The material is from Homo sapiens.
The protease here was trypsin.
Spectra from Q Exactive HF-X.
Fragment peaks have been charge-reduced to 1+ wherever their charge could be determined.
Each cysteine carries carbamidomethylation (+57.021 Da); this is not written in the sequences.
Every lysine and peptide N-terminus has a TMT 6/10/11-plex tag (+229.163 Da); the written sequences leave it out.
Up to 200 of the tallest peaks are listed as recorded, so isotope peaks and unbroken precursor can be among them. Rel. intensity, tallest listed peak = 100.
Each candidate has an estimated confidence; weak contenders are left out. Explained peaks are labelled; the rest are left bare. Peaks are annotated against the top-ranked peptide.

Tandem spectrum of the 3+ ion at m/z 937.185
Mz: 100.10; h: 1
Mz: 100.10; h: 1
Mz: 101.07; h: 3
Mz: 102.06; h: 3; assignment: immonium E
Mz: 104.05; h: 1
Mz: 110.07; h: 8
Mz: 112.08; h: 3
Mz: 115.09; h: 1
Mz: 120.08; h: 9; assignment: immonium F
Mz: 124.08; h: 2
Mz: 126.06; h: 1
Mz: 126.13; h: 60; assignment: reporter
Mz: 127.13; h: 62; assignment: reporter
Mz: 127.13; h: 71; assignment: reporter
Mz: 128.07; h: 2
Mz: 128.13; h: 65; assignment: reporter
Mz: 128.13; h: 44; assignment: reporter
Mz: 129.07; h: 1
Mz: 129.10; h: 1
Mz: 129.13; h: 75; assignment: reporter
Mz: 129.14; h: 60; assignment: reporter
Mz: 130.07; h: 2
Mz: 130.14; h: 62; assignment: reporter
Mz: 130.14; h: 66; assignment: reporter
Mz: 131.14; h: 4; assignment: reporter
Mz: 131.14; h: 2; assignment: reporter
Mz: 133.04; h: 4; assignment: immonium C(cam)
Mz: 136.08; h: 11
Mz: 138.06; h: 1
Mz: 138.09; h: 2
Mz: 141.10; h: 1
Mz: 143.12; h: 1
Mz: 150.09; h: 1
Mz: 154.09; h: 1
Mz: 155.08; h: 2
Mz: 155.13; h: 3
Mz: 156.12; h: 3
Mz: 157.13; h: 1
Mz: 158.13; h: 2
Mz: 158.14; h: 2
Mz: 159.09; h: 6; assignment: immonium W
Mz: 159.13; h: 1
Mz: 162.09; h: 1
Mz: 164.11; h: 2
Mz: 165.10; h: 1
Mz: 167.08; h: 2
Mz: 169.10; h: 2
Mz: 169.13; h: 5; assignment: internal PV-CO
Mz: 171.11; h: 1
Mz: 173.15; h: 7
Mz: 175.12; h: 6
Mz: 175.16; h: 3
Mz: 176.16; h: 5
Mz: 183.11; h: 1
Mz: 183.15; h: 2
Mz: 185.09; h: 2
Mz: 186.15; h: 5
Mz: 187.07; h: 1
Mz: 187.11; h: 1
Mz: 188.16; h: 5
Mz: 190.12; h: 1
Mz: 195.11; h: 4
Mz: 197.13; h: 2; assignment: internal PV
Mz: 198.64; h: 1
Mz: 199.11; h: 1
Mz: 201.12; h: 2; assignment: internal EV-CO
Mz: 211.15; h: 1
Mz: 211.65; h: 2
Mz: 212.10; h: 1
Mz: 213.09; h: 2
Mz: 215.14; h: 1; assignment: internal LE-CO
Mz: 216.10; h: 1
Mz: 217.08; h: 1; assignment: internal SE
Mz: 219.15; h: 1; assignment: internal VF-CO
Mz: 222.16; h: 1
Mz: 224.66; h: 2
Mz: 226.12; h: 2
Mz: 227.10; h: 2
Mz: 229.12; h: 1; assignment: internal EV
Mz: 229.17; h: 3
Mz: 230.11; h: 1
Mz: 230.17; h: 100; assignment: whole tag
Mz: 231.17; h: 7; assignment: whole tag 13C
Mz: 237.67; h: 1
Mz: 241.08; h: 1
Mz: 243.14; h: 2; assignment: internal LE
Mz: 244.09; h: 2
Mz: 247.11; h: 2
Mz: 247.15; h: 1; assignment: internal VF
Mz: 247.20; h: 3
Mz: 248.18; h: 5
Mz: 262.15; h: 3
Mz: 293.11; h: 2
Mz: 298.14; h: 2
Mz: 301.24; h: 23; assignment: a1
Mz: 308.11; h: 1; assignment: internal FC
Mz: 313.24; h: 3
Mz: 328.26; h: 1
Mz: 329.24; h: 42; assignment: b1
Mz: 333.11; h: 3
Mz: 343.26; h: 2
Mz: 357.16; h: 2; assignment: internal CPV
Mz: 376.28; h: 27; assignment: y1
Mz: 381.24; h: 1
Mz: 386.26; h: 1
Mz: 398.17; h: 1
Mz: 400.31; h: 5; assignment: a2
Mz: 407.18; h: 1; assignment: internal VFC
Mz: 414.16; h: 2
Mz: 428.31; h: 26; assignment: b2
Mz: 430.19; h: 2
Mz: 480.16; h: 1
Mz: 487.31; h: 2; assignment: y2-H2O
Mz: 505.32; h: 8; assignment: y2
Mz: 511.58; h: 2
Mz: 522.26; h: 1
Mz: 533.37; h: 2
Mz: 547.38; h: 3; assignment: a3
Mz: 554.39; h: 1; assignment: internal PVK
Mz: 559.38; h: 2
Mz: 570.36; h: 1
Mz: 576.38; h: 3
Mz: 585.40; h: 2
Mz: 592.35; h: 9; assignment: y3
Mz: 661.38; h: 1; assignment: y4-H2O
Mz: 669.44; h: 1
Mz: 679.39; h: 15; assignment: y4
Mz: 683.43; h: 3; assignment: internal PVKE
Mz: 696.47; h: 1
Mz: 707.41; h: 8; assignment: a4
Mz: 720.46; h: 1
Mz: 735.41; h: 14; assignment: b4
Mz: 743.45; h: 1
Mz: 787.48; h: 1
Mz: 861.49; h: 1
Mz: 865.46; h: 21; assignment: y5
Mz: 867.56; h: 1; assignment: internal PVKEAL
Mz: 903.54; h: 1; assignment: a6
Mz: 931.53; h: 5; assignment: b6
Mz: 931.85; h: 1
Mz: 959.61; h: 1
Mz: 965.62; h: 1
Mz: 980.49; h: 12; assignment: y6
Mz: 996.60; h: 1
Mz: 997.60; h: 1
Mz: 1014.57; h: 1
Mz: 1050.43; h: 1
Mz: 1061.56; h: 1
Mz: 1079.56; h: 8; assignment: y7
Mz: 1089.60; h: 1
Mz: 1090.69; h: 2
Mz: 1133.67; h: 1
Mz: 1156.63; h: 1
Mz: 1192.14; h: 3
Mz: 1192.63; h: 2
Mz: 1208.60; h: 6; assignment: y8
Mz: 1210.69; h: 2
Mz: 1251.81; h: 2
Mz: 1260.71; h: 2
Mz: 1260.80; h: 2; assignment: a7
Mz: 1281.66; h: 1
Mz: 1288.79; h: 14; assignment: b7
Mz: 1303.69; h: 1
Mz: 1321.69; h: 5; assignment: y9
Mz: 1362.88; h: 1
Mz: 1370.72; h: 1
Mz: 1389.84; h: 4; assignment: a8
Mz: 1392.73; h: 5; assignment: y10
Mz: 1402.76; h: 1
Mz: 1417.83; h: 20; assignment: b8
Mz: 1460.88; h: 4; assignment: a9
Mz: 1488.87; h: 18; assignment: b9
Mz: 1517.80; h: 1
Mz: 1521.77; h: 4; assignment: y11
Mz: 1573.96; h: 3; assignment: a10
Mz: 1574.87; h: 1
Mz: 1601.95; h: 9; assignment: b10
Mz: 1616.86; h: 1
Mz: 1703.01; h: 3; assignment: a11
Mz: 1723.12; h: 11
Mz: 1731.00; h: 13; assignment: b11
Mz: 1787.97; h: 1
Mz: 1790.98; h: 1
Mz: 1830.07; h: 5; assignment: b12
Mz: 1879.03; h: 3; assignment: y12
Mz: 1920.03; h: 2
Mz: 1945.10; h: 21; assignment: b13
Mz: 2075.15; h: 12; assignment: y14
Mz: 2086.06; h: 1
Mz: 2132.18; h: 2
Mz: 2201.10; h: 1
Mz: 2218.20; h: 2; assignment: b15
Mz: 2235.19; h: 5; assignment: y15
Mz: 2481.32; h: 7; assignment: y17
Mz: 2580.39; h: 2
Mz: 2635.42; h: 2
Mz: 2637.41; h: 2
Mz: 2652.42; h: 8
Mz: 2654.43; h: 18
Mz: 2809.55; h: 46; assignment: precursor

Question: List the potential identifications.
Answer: VVFCPVKEALEVDWSSEK - 99%